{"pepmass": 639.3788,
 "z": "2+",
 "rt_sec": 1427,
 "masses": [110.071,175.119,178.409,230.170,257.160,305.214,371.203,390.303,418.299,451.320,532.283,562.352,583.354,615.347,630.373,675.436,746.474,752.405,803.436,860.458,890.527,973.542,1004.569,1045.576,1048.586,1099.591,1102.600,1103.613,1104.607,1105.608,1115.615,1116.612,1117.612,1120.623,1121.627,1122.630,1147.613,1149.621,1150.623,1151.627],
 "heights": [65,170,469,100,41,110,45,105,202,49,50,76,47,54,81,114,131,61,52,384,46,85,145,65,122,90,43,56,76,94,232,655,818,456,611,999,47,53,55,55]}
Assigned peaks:
  175.119 y1 +R
  532.283 y5
  803.436 y8 +SLA
  860.458 y9 +G
  418.299 b1 +[TMTpro]-I
  562.352 b3 +GS
  675.436 b4 +L
  746.474 b5 +A
  890.527 b7 +SG
  1004.569 b8 +N
  257.160 y2-NH3
  371.203 y3-NH3
  390.303 a1
  630.373 precursor-H2O^2
  305.214 whole tag
Possible peptides:
  [TMTpro]-IGSLASGNVR	99%
Calculated mass: 1276.7424 Da
Error: +0.5 ppm
Explained intensity: 24%
Cleavages seen: 8 of 9
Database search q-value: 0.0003
Protein match: Activity-dependent neuroprotector homeobox protein (ADNP, Q9H2P0)
Species: Homo sapiens
Observed mass: 1276.743 Da

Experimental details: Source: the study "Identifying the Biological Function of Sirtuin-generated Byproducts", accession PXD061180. Sample from Homo sapiens. Sample details: strain: HCT116; material: cell lysate; extract: soluble fraction after 48-58 °C heat gradient; multiplexed treatments: water control, O-acetyl-ADP-ribose, ADP-ribose, nicotinamide, NAD, AMP (1 mM each). Proteolysis: trypsin. Note that the data were acquired on Orbitrap Fusion Lumos with HCD fragmentation.